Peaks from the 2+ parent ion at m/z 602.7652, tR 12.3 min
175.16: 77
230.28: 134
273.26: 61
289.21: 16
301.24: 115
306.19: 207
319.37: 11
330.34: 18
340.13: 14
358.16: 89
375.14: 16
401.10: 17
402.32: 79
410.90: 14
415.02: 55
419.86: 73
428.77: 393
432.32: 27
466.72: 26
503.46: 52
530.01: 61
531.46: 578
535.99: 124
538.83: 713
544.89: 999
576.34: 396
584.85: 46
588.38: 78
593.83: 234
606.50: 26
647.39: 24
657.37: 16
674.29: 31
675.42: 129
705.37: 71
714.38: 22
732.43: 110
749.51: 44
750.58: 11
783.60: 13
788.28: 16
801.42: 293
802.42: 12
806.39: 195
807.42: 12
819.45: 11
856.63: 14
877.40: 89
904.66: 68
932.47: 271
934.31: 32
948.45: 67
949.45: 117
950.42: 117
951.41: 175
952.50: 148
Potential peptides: {"(tmt)-ATEGSGS(ph)MR": "99%"}
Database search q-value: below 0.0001; Source protein: E3 UFM1-protein ligase 1 (UFL1, O94874); Location: 425-433; Organism: Homo sapiens; Neutral mass: 1203.516 Da; Order not shown by the fragments: none
Peak identities:
175.16 → y1
273.26 → a1
301.24 → b1
306.19 → y2
375.14 → y3-98
402.32 → b2
432.32 → y4-98
503.46 → a3
531.46 → b3
576.34 → y6-98
588.38 → b4
593.83 → precursor-18(2+)
647.39 → a5
674.29 → y6
675.42 → b5
705.37 → y7-98
714.38 → b6-18
732.43 → b6
801.42 → b7-98
802.42 → b7-98 iso1
806.39 → y8-98
807.42 → y8-98 iso1
932.47 → b8-98

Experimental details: The biological material was derived from Homo sapiens. Conditions of this sample: strain: ALL-5 primary acute lymphoblastic leukemia cells; material: cells (G1 phase, elutriated); health: acute lymphoblastic leukemia; medium: Iscove's Modified Dulbecco's Medium with supplements; extract: phosphopeptide enriched (TiO2 and Fe-NTA). Enzyme used for proteolysis: trypsin. The spectra were recorded on Orbitrap Fusion Lumos. Fragments were measured at unit resolution, so match them within 0.5 m/z.